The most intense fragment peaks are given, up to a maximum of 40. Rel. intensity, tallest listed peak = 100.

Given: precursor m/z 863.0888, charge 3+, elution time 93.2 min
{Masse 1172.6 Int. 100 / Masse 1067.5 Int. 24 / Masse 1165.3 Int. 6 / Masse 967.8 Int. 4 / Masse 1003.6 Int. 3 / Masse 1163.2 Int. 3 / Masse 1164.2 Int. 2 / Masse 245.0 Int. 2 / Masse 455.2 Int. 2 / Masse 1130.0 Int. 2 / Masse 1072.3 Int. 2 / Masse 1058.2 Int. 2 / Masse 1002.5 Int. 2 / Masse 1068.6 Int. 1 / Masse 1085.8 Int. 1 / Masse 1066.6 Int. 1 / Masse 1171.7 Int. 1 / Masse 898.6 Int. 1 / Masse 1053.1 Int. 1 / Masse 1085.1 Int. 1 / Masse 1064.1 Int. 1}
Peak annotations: 1067.5 [b20²⁺]; 1165.3 [b11]; 1163.2 [b22-H2O²⁺]; 245.0 [y2]
Sequences that fit:
  SSPSKNLHGC[Carbamidomethyl]PLSFSLGYAEPLPE, uncertain

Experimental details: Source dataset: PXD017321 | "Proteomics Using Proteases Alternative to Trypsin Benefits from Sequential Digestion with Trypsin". The sample is from Schizosaccharomyces pombe OY26. Sample conditions: strain: oy26; material: whole cell lysate; extract: in-gel digest with GluC. The digest was prepared with Glu-C. Data were collected with CID fragmentation on LTQ Orbitrap Elite. Expect fragment mass errors of up to 0.5 m/z.